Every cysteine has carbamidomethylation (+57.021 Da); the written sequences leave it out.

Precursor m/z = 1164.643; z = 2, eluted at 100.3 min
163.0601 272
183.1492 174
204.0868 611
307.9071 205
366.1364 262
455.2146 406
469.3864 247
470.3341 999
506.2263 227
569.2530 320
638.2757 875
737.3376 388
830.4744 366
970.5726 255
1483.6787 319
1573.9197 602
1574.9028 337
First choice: (-17.03)-QLETNSVSTALITQEFLPLLK
Chance of being right: 0.60
Measured neutral mass: 2327.271 Da
Identified fragments: 455.2146 b4, 470.3341 y4, 506.2263 internal-TQEF, 569.2530 b5, 638.2757 b6-18, 737.3376 b7-18, 970.5726 y8-17, 1573.9197 y14

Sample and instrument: enzyme=trypsin. Fragmentation was carried out by HCD.